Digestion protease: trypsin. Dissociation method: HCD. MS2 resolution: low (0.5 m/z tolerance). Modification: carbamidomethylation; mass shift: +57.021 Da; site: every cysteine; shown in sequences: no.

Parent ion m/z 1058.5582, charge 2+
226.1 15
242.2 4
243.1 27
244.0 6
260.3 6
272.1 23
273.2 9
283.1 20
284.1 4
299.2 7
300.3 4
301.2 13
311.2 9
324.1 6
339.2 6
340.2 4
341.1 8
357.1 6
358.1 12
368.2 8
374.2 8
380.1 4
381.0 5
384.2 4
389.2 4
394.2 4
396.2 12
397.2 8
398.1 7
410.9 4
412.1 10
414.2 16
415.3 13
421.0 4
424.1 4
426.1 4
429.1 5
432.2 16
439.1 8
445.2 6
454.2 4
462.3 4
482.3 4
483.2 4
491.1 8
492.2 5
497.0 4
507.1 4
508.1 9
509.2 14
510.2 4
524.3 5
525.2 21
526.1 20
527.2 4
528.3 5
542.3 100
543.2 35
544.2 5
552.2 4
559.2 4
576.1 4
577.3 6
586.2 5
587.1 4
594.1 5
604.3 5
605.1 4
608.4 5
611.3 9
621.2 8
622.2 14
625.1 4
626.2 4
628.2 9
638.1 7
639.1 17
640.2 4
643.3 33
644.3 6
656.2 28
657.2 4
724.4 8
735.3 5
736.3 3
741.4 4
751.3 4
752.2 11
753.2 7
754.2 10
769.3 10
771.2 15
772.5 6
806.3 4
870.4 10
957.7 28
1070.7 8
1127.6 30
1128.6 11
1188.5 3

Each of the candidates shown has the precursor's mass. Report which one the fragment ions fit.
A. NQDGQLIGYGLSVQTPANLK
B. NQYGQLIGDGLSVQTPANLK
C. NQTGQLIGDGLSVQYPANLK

Choose A, NQDGQLIGYGLSVQTPANLK. Matched b and y ions: 15 for A, 12 for B and 5 for C.

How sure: very high
Labelled peaks: 226.1 -> b(2)-NH3, 242.2 -> y(2)-H2O, 243.1 -> b(2) or y(2)-NH3, 341.1 -> b(3)-NH3, 358.1 -> b(3), 374.2 -> y(3), 445.2 -> y(4), 524.3 -> y(5)-H2O, 525.2 -> y(5)-NH3 or b(5)-H2O, 542.3 -> y(5), 628.2 -> a(6), 643.3 -> y(6), 644.3 -> y(6) isotope, 656.2 -> b(6), 657.2 -> b(6) isotope, 741.4 -> a(7), 751.3 -> b(7)-H2O, 752.2 -> b(7)-NH3, 753.2 -> b(7)-NH3 isotope, 769.3 -> b(7), 870.4 -> y(8), 1127.6 -> y(11), 1128.6 -> y(11) isotope